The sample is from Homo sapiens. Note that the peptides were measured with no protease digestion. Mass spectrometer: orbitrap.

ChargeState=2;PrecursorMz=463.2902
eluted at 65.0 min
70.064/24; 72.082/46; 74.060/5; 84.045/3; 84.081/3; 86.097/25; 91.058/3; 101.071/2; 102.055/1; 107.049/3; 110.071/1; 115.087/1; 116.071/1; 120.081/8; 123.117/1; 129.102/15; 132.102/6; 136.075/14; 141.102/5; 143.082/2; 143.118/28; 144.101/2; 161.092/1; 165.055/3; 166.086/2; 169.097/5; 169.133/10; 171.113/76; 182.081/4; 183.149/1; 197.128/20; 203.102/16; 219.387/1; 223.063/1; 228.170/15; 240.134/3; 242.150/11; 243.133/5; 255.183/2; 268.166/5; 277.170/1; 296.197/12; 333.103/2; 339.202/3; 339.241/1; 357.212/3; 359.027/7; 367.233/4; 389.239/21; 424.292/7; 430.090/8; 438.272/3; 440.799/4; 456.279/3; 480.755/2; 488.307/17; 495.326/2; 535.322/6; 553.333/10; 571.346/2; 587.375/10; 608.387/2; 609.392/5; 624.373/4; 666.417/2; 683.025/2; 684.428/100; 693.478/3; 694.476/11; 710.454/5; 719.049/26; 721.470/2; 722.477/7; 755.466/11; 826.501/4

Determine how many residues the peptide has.
9 amino acid residues.

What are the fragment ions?
y1 +L at 132.10 | y3 +KE at 389.24 | y4 +V at 488.31 | y5 +V at 587.38 | y6 +P at 684.43 | y7 +A at 755.47 | y8 +A at 826.50 | b2 +VA at 171.11 | b3 +A at 242.15 | b4 +P at 339.20 | b5 +V at 438.27 | y2-18 at 243.13 | y6-18 at 666.42 | a2 at 143.12 | AA-28 internal at 115.09 | AP-28 internal at 141.10 | AA internal at 143.08 | AP internal at 169.10 | PV-28 internal at 169.13 | PV internal at 197.13 | VK internal at 228.17 | AAP internal at 240.13 | APV internal at 268.17 | PVV internal at 296.20 | VKE internal at 357.21 | APVV internal at 367.23 | PVVK internal at 424.29 | VVKE internal at 456.28 | PVVKE internal at 553.33 | imm P at 70.06 | imm V at 72.08 | imm E-18 at 84.05 | imm K-17 at 84.08 | imm L/I at 86.10 | imm E at 102.06

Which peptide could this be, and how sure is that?
1. VAAPVVKEL, firm, 99%

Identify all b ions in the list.
b2, b3, b4 and b5.